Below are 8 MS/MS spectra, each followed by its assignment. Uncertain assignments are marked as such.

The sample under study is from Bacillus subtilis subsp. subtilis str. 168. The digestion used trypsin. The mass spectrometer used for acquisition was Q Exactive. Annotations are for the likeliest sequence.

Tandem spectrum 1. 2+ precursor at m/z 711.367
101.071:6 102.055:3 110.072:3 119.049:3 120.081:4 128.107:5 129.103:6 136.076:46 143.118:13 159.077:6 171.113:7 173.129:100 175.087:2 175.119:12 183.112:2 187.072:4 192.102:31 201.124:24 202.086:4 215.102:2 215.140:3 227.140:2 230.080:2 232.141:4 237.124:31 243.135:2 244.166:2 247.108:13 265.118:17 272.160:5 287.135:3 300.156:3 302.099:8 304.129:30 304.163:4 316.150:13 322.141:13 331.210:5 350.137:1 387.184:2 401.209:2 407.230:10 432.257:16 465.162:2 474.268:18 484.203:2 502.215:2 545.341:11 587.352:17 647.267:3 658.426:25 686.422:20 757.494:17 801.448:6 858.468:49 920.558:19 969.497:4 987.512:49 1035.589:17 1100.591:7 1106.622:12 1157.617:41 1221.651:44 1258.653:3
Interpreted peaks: nothing assigned
Best hit: unidentified

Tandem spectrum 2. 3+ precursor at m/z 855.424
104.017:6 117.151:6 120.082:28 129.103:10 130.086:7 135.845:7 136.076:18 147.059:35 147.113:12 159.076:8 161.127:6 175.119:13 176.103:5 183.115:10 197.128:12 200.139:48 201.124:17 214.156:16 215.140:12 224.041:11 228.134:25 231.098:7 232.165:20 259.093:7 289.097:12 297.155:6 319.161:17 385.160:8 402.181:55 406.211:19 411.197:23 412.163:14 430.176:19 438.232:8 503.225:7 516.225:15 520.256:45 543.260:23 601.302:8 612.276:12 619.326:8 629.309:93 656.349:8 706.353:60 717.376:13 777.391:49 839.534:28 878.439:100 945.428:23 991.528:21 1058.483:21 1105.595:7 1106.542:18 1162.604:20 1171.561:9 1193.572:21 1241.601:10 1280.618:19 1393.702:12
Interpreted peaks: nothing assigned
Best hit: unknown

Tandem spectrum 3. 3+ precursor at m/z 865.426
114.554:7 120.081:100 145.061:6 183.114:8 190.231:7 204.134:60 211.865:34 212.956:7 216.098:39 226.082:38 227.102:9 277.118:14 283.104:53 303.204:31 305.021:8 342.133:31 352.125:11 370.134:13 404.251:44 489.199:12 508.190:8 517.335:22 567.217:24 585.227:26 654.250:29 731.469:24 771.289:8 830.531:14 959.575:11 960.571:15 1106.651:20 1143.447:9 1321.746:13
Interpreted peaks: 120.08: Imm-F, 145.06: int GS, 204.13: y2, 216.10: int NT, 226.08: b3, 227.10: int PE, 277.12: int FE, 283.10: b4, 303.20: y3, 352.13: b5-H2O, 370.13: b5, 404.25: y4, 489.20: int PEDF, 517.34: y5, 567.22: b7-H2O, 585.23: b7, 654.25: b8-H2O, 731.47: y7, 830.53: y8, 959.58: y9, 1106.65: y10, 1321.75: y12
Best hit: AN(-nh3)GGSNTSPEDFLSQFEVTLLTVGK (medium, 70%)

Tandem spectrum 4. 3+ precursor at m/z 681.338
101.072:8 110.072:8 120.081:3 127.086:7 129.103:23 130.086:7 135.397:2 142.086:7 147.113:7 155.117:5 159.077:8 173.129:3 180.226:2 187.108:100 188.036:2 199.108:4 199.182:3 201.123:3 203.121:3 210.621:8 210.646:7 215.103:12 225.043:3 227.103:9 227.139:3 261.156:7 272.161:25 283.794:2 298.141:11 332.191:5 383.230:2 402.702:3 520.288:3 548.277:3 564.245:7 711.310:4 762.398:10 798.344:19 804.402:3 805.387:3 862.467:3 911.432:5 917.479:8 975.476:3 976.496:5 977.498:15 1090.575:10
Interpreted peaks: 101.07: Imm-Q, 110.07: Imm-H, 120.08: Imm-F, 129.10: y1-H2O, 130.09: y1-NH3, 147.11: y1, 173.13: int LS-CO, 187.11: a2, 199.11: int PE-CO, 201.12: int LS, 215.10: b2, 227.10: int PE, 261.16: y2, 298.14: int PEA, 332.19: y3, 564.25: y5, 711.31: y6, 798.34: y7, 911.43: y8
Best hit: DVPEALHQQILSFCEANK (fairly high, 90%)
Source protein: Surfactin synthase subunit 1 (srfAA, P27206)

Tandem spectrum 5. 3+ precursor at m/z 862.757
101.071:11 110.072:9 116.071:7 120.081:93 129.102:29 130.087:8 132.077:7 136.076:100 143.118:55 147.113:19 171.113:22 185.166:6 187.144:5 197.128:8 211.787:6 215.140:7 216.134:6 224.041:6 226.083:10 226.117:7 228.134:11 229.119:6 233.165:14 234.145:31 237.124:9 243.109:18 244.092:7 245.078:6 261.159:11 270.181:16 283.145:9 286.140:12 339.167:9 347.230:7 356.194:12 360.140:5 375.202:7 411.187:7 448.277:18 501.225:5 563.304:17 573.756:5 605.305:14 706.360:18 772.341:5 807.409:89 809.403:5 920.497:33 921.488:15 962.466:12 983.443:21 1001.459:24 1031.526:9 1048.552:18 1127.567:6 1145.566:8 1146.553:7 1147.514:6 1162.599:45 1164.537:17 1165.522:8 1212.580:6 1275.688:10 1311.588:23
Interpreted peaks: 101.07: Imm-Q, 120.08: Imm-F, 129.10: y1-H2O, 130.09: y1-NH3, 136.08: Imm-Y, 143.12: a2, 147.11: y1, 171.11: b2, 187.14: int LT-CO, 197.13: int LT-H2O, 215.14: int LT, 216.13: y2-H2O, 226.08: int EN-H2O, 228.13: int LN, 229.12: int ID, 233.17: int FL-CO, 234.15: y2, 243.11: int NQ, 244.09: int EN, 245.08: int DE, 261.16: int FL, 286.14: b3, 347.23: y3, 356.19: int LNQ, 360.14: int TE(me)D, 375.20: int FLN, 448.28: y4, 501.23: b9++, 563.30: y5, 573.76: b10-H2O++, 706.36: y6, 772.34: b7, 807.41: y7, 920.50: y8, 983.44: b9-H2O, 1001.46: b9, 1031.53: y9-NH3, 1048.55: y9, 1145.57: y10-NH3, 1162.60: y10, 1275.69: y11, 1311.59: b11
Best hit: GIDENKDQTYFLNQLTE(me)DTLSK (fairly high, 90%)
Mods: methylation on E17
Molecular formula: C112H176N28O42
Bonds covered: 15 of 21
Source protein: tRNA-specific 2-thiouridylase MnmA (mnmA, O35020)

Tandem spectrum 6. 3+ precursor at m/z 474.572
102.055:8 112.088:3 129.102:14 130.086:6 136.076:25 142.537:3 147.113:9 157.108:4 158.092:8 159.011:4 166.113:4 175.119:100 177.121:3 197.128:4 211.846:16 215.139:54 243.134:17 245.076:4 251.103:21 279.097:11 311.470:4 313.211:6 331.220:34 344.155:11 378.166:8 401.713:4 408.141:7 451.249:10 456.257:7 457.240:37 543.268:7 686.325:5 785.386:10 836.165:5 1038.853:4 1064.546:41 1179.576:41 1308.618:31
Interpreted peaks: 102.06: Imm-E, 112.09: Imm-R-NH3, 136.08: Imm-Y, 157.11: y1-H2O, 158.09: y1-NH3, 166.11: y2++, 175.12: y1, 215.14: a2, 243.13: b2, 245.08: int ED, 251.10: int DY-CO, 279.10: int DY, 313.21: y2-H2O, 331.22: y2, 378.17: int DYV, 401.71: y6++, 408.14: int EDY, 451.25: y7++, 543.27: y4-NH3, 686.33: y5-NH3, 785.39: y6-NH3, 1064.55: y8, 1179.58: y9, 1308.62: y10
Best hit: IEDYVVE(me)NDRR (fairly high, 85%); or IEDYVVEND(me)RR (very low, 5%)
Too few site-determining ions to place the modification firmly.
Mods: methylation on E7
Molecular formula: C60H96N18O22
Bonds covered: 7 of 10
Source protein: 2,3,4,5-tetrahydropyridine-2,6-dicarboxylate N-acetyltransferase (dapH, O34981)

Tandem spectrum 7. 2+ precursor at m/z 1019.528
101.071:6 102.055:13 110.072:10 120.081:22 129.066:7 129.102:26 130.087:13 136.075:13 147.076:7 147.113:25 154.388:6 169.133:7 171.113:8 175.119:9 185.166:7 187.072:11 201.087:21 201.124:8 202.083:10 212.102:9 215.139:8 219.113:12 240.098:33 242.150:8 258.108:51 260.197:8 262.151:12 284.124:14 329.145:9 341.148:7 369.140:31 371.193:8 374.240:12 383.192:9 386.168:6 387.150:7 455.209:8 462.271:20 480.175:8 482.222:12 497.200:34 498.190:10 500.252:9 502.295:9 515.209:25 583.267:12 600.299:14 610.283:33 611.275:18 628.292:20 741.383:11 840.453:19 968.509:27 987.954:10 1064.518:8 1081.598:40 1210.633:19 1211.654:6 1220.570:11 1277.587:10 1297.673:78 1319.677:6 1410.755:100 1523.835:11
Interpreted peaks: 101.07: Imm-Q, 102.06: a1, 129.07: int GA, 129.10: y1-H2O, 130.09: y1-NH3, 147.11: y1, 187.07: b2, 201.09: int AE, 201.12: int IS, 240.10: b3-H2O, 242.15: int QI, 258.11: b3, 260.20: y2, 329.15: int AEQ, 369.14: b4-H2O, 371.19: int EQI, 374.24: y3, 386.17: int GAEQ, 387.15: b4, 497.20: b5-H2O, 498.19: b5-NH3, 502.30: y4, 515.21: b5, 600.30: a6, 610.28: b6-H2O, 611.28: b6-NH3, 628.29: b6, 741.38: b7, 840.45: y7, 968.51: y8, 1081.60: y9, 1210.63: y10, 1277.59: b12-H2O, 1297.67: y11, 1410.76: y12, 1523.84: y13
Best hit: EGAEQIISEIQN(-nh3)QLQNLK (medium, 65%); or EGAEQIISEIQNQ(-nh3)LQNLK (very low, 5%)
Too few site-determining ions to place the modification firmly.

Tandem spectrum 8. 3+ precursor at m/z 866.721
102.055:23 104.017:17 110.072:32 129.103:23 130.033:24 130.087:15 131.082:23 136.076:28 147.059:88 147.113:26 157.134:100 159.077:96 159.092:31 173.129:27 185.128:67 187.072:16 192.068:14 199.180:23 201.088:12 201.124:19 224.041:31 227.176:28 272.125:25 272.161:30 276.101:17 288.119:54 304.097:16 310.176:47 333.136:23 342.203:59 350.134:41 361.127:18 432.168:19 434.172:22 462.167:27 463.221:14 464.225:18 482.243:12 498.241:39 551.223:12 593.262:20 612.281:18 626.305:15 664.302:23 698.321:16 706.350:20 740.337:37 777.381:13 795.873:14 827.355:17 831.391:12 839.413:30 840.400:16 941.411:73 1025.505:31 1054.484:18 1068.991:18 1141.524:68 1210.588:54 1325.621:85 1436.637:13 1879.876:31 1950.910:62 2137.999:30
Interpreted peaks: 102.06: Imm-E, 110.07: Imm-H, 129.10: y1-H2O, 130.09: y1-NH3, 131.08: a2, 136.08: Imm-Y, 147.11: y1, 159.08: b2, 159.09: Imm-W, 187.07: int GE, 276.10: int EC[+71.0371]-CO, 288.12: b3, 304.10: int EC[+71.0371], 310.18: y2, 432.17: int C[+71.0371]WA, 434.17: a4, 462.17: b4, 498.24: y4, 612.28: y5, 740.34: y6, 795.87: y14++, 831.39: y15++, 839.41: y7, 1025.51: y9, 1068.99: y19++, 1210.59: y11, 1325.62: y12, 1436.64: y13-NH3, 1879.88: y17, 1950.91: y18
Best hit: TGEC[+71.0371]WAFAAHQN[+0.9840]GQSVVQNGMYK (fairly high, 90%)
Source protein: Mannose-6-phosphate isomerase ManA (manA, O31646)